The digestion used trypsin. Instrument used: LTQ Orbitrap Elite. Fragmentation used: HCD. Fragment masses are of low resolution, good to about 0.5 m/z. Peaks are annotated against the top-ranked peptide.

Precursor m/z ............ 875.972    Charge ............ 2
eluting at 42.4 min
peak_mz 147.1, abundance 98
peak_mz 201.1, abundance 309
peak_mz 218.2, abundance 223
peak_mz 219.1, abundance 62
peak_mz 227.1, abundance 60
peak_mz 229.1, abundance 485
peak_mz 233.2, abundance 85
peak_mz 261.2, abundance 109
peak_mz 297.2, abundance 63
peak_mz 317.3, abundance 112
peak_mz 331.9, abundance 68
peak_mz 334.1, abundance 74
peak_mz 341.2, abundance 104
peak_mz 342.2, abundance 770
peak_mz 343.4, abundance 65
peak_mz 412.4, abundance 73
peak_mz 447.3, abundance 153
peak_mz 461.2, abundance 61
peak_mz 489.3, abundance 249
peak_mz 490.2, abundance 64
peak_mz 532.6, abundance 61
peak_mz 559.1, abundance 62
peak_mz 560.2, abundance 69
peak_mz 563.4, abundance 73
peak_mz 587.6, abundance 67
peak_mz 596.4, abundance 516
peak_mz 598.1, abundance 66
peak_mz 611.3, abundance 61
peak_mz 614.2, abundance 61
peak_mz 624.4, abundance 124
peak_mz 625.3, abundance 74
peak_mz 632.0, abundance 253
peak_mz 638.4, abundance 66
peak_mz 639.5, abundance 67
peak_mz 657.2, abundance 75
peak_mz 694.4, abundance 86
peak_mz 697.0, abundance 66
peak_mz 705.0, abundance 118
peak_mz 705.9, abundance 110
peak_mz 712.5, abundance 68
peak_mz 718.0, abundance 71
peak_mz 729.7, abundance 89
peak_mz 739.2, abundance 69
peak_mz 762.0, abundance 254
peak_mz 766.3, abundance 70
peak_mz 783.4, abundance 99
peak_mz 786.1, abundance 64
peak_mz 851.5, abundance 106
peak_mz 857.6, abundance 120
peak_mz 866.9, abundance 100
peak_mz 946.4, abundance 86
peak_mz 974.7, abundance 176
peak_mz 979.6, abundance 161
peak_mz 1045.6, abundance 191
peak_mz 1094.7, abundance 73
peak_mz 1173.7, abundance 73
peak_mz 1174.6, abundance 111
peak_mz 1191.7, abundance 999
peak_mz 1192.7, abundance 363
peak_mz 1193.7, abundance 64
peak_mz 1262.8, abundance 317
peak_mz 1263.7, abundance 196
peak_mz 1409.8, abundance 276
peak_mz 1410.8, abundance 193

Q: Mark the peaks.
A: y(1) +K = 147.1, y(2) +A = 218.2, y(3) +V = 317.3, y(6) +GSY = 624.4, y(8) +NL = 851.5, y(9) +K = 979.6, y(10) +D = 1094.7, y(11) +P = 1191.7, y(11)++ = 596.4, y(12) +A = 1262.8, y(12)++ = 632.0, y(13) +F = 1409.8, y(14)++ +I = 762.0, b(2) +DI = 229.1, b(3) +I = 342.2, b(4) +F = 489.3, b(5) +A = 560.2, b(13)++ = 718.0, y(11)-H2O = 1173.7, y(11)-NH3 = 1174.6, b(6)-H2O = 639.5, a(2) = 201.1, a(4) = 461.2, precursor-H2O++ = 866.9, b(4) iso1 = 490.2, y(11) iso1 = 1192.7, y(12) iso1 = 1263.7, y(13) iso1 = 1410.8

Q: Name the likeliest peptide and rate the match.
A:
1. DIIFAPDKNLGSYVAK	near certain, 99%

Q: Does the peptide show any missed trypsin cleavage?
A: After K8; 1 in total.

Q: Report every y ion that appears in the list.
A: y1, y2, y3, y6, y8, y9, y10, y11, y12, y13 and y14.

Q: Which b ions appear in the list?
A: b2, b3, b4, b5 and b13.

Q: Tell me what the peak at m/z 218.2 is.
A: m/z 218.2 is y(2): the last 2 residues (AK), charge 1+.